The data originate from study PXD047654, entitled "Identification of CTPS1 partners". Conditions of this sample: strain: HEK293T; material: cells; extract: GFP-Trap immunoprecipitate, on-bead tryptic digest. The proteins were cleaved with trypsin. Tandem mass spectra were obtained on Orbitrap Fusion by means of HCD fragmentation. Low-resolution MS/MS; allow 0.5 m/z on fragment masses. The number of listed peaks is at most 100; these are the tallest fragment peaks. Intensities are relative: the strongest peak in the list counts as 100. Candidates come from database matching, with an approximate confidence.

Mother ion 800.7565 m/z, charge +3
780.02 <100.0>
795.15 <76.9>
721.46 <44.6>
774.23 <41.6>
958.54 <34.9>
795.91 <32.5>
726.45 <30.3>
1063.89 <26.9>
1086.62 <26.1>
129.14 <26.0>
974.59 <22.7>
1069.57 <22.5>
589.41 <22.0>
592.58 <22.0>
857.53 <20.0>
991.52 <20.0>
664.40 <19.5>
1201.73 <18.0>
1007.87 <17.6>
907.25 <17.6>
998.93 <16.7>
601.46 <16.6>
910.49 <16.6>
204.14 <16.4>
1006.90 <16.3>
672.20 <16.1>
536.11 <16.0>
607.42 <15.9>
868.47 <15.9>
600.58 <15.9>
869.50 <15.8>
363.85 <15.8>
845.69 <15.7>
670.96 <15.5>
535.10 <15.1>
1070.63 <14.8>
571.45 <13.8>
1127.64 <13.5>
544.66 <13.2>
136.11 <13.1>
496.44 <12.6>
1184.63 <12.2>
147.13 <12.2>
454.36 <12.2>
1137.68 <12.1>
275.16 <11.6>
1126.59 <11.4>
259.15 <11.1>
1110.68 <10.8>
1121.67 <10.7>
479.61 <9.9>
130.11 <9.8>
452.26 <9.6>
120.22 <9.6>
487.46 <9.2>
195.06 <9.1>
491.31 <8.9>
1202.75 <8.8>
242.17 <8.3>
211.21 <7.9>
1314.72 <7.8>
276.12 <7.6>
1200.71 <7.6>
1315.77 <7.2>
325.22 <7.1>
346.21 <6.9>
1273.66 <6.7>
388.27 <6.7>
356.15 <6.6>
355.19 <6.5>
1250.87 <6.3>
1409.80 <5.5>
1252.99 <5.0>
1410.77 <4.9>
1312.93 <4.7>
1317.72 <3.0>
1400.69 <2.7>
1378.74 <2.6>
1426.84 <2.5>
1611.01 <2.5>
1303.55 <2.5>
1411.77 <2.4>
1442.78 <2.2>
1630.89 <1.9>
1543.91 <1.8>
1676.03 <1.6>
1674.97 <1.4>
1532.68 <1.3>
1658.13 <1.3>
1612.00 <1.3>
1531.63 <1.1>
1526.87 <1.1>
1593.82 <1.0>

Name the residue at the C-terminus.
K = lysine.

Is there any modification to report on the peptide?
Yes (oxidation on M2).

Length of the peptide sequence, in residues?
It has 21 residues.

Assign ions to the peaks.
147.13: y(1) +K
204.14: y(2) +G
275.16: y(3) +A
388.27: y(4) +L
589.41: y(6) +SN
726.45: y(7) +H
363.85: y(7) 2+
857.53: y(8) +M
958.54: y(9) +T
1086.62: y(10) +Q
600.58: y(11) 2+ +I
1312.93: y(12) +L
1409.80: y(13) +P
991.52: b(8)
496.44: b(8) 2+
1201.73: b(10) +PL
601.46: b(10) 2+
1314.72: b(11) +I
1442.78: b(12) +Q
721.46: b(12) 2+
1543.91: b(13) +T
1674.97: b(14) +M
1063.89: b(18) 2+
129.14: y(1)-H2O
571.45: y(6)-H2O
1069.57: y(10)-NH3
259.15: b(2)-NH3
974.59: b(8)-NH3
1184.63: b(10)-NH3
592.58: b(10)-H2O 2+
1006.90: y(18) 2+ or b(17) 2+
1127.64: b(20) 2+ or y(20)-H2O 2+
795.15: precursor-H2O 3+
120.22: Imm-F
1202.75: b(10) M+1
1315.77: b(11) M+1
1410.77: y(13) M+1
1676.03: b(14) M+1

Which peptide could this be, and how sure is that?
QM[Oxidation]LGERLFPLIQTMHSNLAGK
How sure: 0.99

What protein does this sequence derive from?
Polyadenylate-binding protein 4 (PABPC4, Q13310), residues 569 to 589.